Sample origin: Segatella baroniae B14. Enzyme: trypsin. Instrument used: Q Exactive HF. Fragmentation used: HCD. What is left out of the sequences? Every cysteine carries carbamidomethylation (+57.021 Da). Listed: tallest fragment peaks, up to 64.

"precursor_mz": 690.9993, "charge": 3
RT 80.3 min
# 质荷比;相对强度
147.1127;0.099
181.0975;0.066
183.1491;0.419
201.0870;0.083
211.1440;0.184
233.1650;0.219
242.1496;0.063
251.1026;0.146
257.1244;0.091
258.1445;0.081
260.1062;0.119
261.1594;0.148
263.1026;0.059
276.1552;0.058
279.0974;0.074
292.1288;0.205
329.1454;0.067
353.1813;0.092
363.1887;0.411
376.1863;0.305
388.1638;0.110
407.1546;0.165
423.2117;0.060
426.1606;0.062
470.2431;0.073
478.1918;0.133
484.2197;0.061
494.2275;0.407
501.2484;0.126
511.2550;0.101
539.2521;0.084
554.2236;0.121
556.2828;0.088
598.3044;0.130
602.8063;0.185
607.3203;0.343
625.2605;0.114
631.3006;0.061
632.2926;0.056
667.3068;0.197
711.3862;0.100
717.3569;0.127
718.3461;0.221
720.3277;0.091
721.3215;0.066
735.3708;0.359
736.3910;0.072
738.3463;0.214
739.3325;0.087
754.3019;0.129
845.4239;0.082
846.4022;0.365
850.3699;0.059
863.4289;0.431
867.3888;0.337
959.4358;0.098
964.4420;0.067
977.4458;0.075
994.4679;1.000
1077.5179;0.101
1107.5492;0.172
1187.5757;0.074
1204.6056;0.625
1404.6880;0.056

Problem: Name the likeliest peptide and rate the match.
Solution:
- IFDYQAEPIMQQLMSEK: 99%

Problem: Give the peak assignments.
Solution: {"y1": 147.1127, "PI-CO internal": 183.1491, "AE internal": 201.0870, "PI internal": 211.1440, "a2": 233.1650, "QL internal": 242.1496, "DY-CO internal": 251.1026, "QQ internal": 257.1244, "y2-H2O": 258.1445, "MQ internal": 260.1062, "b2": 261.1594, "FD internal": 263.1026, "y2": 276.1552, "DY internal": 279.0974, "YQ internal": 292.1288, "QAE internal": 329.1454, "y3": 363.1887, "b3": 376.1863, "MQQ internal": 388.1638, "DYQ internal": 407.1546, "y7-H2O++": 423.2117, "PIMQ internal": 470.2431, "DYQA internal": 478.1918, "y4": 494.2275, "IMQQ internal": 501.2484, "a4": 511.2550, "b4": 539.2521, "FDYQ internal": 554.2236, "PIMQQ internal": 598.3044, "y10++": 602.8063, "b5": 667.3068, "PIMQQL internal": 711.3862, "y6-H2O": 717.3569, "y6-NH3": 718.3461, "b6-H2O": 720.3277, "b6-NH3": 721.3215, "y6": 735.3708, "b6": 738.3463, "y7-H2O": 845.4239, "y7-NH3": 846.4022, "y7": 863.4289, "b7": 867.3888, "b8": 964.4420, "y8-NH3": 977.4458, "y8": 994.4679, "b9": 1077.5179, "y9": 1107.5492, "y10-NH3": 1187.5757, "y10": 1204.6056, "y12": 1404.6880}

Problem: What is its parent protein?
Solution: Dipeptidyl-peptidase (PBR_0035, D8DXK2), residues 603 to 619.

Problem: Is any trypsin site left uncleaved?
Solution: No site was missed.

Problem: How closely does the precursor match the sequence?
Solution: Computed m/z 691.0007, giving -2.0 ppm error.

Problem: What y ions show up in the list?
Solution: y1, y2, y3, y4, y6, y7, y8, y9, y10 and y12.